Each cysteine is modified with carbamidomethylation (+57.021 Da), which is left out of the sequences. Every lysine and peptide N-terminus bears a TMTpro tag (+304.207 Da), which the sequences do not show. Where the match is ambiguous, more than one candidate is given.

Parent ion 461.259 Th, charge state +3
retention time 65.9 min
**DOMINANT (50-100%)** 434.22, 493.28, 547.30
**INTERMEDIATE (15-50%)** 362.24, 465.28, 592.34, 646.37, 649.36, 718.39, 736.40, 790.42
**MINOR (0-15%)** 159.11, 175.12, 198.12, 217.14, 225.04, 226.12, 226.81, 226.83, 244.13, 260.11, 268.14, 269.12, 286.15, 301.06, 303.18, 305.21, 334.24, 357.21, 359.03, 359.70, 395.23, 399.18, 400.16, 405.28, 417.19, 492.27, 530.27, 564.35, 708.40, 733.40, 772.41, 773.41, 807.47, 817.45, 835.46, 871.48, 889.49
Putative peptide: GMVGSVLMQR - 0.99
Mods: only the fixed ones
Share of listed intensity explained: 91%
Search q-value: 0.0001
Measured neutral mass: 1380.755 Da
Fragment matches: 175.12 -> y1+ | 303.18 -> y2+ | 434.22 -> y3+ | 547.30 -> y4+ | 646.37 -> y5+ | 733.40 -> y6+ | 790.42 -> y7+ | 889.49 -> y8+ | 362.24 -> b1+ | 493.28 -> b2+ | 592.34 -> b3+ | 649.36 -> b4+ | 736.40 -> b5+ | 835.46 -> b6+ | 286.15 -> y2-NH3+ | 417.19 -> y3-NH3+ | 530.27 -> y4-NH3+ | 772.41 -> y7-H2O+ | 871.48 -> y8-H2O+ | 718.39 -> b5-H2O+ | 817.45 -> b6-H2O+ | 334.24 -> a1+ | 465.28 -> a2+ | 564.35 -> a3+ | 708.40 -> a5+ | 807.47 -> a6+ | 226.12 -> int. VGS-H2O | 244.13 -> int. VGS | 260.11 -> int. MQ | 357.21 -> int. GSVL | 305.21 -> whole tag

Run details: Digestion: trypsin. The instrument used was Orbitrap Fusion Lumos.